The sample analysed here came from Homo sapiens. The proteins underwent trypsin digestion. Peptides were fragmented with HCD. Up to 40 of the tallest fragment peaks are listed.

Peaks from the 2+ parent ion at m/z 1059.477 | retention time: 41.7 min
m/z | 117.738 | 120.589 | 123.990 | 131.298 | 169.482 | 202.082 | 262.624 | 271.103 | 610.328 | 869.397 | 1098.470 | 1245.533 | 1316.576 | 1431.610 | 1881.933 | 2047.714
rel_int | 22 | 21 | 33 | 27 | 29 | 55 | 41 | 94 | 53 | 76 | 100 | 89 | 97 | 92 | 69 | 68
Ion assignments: 610.33 -> y5, 869.40 -> y8 +GSD, 1098.47 -> y10 +ND, 1245.53 -> y11 +F, 1316.58 -> y12 +A, 1431.61 -> y13 +D, 202.08 -> b2 +SN, 271.10 -> b3-H2O
Proposed peptide: SNSVGIQDAFNDGSDSTFQK picked at isotope +1, good, 90%
Chemical formula: C88H133N25O36
Cleavages seen: 7 of 19
Protein match: AT-rich interactive domain-containing protein 1A (ARID1A, O14497)
Position in protein: 1182-1201
Species: Homo sapiens
Measured neutral mass: 2116.939 Da (M+1 peak)
Stretches of unproven order: S1-N2, S3-Q7, N11-D12, G13-D15, S16-K20